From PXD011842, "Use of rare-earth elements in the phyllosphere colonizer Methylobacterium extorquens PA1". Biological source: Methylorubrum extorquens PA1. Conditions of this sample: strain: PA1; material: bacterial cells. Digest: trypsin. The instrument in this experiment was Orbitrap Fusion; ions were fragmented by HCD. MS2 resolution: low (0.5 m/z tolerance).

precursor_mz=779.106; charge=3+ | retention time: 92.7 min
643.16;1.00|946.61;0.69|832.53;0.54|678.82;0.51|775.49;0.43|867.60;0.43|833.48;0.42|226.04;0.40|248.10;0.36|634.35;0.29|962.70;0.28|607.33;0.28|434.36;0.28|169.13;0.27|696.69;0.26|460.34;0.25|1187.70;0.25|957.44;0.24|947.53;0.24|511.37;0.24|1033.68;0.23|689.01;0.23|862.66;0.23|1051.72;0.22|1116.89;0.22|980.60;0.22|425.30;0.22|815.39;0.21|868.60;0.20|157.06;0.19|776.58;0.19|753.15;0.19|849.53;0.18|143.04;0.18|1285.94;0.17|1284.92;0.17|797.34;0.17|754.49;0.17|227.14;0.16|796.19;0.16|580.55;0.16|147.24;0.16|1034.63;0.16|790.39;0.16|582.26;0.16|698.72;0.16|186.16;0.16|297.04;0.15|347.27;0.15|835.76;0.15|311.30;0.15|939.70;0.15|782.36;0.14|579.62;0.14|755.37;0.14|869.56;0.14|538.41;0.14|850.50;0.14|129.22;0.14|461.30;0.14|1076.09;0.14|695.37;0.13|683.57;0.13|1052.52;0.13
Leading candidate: ALTGEGPAGIIAPAGINGPAFLVTK
ID confidence: 99%
Also possible: none
Mods: none | Chemical formula: C107H175N27O31 | Calculated mass: 2334.2947 Da | Matched intensity: 50% | Measured neutral mass: 2334.296 Da | Order not fixed by the main ion series: A1-L2, T3-G9, G15-I16, P19-A20
Ions assigned:
- 129.22: y1-H2O
- 147.24: y1
- 248.10: y2
- 347.27: y3
- 460.34: y4
- 511.37: b6-H2O
- 607.33: y5
- 643.16: y13²⁺
- 678.82: y14²⁺
- 695.37: b16²⁺
- 754.49: b9
- 775.49: y7
- 776.58: y7 isotope
- 832.53: y8
- 849.53: b10-H2O
- 867.60: b10
- 868.60: b10 isotope
- 946.61: y9
- 947.53: y9 isotope
- 980.60: b11
- 1051.72: b12
- 1076.09: y23²⁺
- 1116.89: y11
- 1187.70: y12
- 1284.92: y13